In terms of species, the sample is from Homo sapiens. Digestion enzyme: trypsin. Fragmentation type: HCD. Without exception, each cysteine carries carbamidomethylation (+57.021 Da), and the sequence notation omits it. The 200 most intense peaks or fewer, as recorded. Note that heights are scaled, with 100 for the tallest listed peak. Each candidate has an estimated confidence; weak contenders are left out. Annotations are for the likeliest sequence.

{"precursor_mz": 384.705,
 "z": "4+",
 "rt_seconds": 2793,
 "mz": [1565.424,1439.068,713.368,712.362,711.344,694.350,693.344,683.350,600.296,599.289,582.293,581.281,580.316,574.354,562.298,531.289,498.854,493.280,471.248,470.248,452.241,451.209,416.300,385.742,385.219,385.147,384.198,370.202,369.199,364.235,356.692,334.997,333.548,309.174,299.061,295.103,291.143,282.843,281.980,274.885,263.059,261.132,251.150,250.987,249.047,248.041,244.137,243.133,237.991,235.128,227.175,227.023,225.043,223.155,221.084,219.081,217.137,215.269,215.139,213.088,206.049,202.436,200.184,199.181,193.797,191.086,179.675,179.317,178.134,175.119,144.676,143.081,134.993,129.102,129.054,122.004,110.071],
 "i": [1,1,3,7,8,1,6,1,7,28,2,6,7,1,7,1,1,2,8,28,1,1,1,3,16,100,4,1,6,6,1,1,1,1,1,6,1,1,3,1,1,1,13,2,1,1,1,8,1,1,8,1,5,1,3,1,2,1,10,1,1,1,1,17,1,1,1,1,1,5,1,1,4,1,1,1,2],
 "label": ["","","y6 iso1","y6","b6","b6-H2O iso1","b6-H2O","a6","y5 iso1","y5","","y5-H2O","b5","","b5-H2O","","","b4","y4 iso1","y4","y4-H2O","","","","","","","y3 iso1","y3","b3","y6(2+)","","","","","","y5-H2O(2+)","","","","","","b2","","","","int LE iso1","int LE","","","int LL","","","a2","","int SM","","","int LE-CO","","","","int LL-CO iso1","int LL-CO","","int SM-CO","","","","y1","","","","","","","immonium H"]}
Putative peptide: LHLESMLLETGHR - very strong
Modified residues: none
Monoisotopic mass: 1534.7926 Da
Intensity explained: 53%
Protein's organism: Homo sapiens
Order not shown by the fragments: L1-H2, G11-H12